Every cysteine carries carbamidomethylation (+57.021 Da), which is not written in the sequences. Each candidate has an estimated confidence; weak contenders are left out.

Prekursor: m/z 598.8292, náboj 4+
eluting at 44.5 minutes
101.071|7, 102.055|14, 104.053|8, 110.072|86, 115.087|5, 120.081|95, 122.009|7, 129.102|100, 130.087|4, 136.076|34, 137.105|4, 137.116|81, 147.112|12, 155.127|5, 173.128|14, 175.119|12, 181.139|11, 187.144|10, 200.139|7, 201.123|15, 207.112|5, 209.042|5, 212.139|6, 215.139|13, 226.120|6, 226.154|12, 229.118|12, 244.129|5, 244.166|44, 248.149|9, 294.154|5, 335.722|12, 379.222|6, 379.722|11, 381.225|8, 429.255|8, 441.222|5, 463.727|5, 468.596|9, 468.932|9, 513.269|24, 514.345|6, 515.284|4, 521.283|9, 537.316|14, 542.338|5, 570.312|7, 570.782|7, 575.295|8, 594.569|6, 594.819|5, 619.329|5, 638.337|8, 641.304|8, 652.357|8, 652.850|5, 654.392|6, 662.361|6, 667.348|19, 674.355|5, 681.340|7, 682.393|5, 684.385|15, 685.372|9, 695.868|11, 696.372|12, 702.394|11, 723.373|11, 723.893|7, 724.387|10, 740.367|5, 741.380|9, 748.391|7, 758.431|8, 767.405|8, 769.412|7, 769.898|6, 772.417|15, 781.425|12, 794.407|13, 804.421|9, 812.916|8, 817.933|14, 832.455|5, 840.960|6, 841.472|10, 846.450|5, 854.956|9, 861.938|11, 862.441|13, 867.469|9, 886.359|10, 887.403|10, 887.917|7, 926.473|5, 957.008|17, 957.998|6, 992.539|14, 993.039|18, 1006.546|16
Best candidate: RSGKLKDLSRFDASFFGVHPK, 99%
Chemical formula: C109H170N32O29; Source protein: Fatty acid synthase (FASN, P49327); Position in protein: 50-70; Protein's organism: Homo sapiens; Residues whose order the peaks leave open: R1-K4, L8-D12, A13-S14
Interpreted peaks:
110.072,Imm-H
120.081,Imm-F
129.102,y1-H2O+
130.087,y1-NH3+
147.112,y1+
226.154,y2-H2O+
244.166,y2+
294.154,internal GVH
335.722,b6++
381.225,y3+
429.255,b4+
441.222,internal FGVH
468.596,b12+++
468.932,b12+++ isotope
514.345,a5+
521.283,b14+++
537.316,y5+
542.338,b5+
570.312,b15+++
594.569,precursor-NH3++++
594.819,precursor-NH3++++ isotope
619.329,b16+++
638.337,b17+++
667.348,y6-NH3+
684.385,y6+
702.394,b12++
772.417,b14-H2O++
781.425,b14++
804.421,y14++
846.450,b15-NH3++
854.956,b15++
861.938,y15++
862.441,y15++ isotope
957.008,b17++
1006.546,b18++

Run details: Sample from Homo sapiens. Experimental condition: material: cell lysate; method: SILAC, Q Exactive; silac pair: MCF-10A vs MCF-7. Protein cleavage by trypsin. Ions fragmented via HCD.